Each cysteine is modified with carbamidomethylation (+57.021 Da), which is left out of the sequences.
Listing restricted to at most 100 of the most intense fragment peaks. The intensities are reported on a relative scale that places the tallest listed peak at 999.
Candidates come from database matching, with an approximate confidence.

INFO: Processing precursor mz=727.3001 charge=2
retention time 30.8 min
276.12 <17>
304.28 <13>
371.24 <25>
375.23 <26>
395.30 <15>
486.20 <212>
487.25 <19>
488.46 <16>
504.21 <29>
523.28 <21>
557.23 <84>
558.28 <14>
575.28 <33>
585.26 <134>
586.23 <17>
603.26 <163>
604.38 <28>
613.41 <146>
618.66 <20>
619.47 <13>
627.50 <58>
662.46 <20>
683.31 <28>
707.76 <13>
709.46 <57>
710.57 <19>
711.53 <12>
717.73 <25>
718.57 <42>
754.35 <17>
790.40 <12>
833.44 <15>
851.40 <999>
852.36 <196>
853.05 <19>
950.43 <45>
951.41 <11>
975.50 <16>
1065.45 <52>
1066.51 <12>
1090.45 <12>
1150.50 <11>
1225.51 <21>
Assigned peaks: b3-H2O (371.24) | b4-H2O (486.20) | b4-H2O+i (487.25) | b4 (504.21) | y5 (523.28) | a5 (575.28) | b5-H2O (585.26) | b5-H2O+i (586.23) | b5 (603.26) | b5+i (604.38) | y11^2 (613.41) | y6 (683.31) | y8 (851.40) | y8+i (852.36) | y9 (950.43) | y9+i (951.41) | y10 (1065.45) | y10+i (1066.51) | y11 (1225.51)
Putative IDs:
#1 EVCDVPACSSSDK [0.99]
Mods: only the fixed ones; Chemical formula: C56H92N16O25S2; Calculated monoisotopic mass: 1452.5861 Da; Precursor mass error: -0.3 ppm; Share of listed intensity explained: 79%; Bond coverage: 6 of 12; Protein match: Crumbs-like protein 2 (CGI_10011254, K1RXM6); Species: Magallana gigas; Measured neutral mass: 1452.586 Da; Specificity: one end was not made by the enzyme; Residues the ladder does not order: E1-V2, P6-A7, S9-K13

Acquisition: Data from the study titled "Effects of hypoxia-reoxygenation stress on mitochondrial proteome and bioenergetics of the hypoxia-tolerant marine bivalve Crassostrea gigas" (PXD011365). Sample origin: Magallana gigas. Sample details: material: gill mitochondria; extract: phosphoprotein-enriched mitochondrial proteins. Protein digestion was performed with trypsin. The experiment used CID for fragmentation. The fragment scans are low resolution (about ±0.5 m/z).